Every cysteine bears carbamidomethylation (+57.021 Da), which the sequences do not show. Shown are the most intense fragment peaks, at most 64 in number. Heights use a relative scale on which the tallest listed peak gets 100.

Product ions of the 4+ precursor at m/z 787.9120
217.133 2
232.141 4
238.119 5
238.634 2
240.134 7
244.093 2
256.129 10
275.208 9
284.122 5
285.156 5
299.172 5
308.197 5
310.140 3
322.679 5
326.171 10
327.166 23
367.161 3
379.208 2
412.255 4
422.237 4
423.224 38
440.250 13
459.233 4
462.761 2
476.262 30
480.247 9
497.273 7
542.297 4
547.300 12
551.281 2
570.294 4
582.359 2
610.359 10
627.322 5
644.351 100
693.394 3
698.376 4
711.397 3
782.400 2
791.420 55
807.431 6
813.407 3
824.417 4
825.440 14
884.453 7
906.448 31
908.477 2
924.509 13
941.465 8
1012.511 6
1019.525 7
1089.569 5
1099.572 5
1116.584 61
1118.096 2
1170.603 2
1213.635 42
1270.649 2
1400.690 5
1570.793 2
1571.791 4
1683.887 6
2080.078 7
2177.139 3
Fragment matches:
644.351  y6
1116.584  y10
791.420  y7
1213.635  y11
423.224  int PPLD
906.448  y8
476.262  y4
327.166  b4
825.440  b9
440.250  b5
924.509  b10
547.300  y5
256.129  b3
610.359  b7
326.171  int PLD
497.273  b6
1019.525  y9
240.134  int PAA
807.431  b9-H2O
627.322  y6-NH3
308.197  int PPL
322.679  y6++
299.172  a4
238.119  b3-H2O
285.156  int NVA
570.294  int PPLDF
459.233  y4-NH3
422.237  b5-H2O
412.255  a5
232.141  y2
711.397  b8
693.394  b8-H2O
1170.603  b25-H2O++
238.634  y4++
1270.649  y12
379.208  y3
244.093  int GGE
582.359  a7
Proposed peptides: {"SPAALGLTNVAGGEKVNIDAGPPLDFPAPFGR": "90%"}
Mods: none; Molecular formula: C142H222N38O43; Precursor mass error: -5.2 ppm; Matched intensity: 83%; Bonds covered: 19 of 31; Measured neutral mass: 3147.619 Da; Stretches of unproven order: S1-A3, A11-A20, G31-R32

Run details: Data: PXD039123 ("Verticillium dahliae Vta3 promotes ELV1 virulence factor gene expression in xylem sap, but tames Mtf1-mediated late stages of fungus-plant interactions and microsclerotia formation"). The material is from Verticillium dahliae JR2. Recorded for this sample: strain: JR2; material: mycelium; medium: potato dextrose medium; time: 5 days growth; extract: GFP-Trap pull-down eluate. The protease here was trypsin. Spectra from Q Exactive HF. Fragment m/z values are singly charged equivalents where a charge could be assigned, and as recorded otherwise.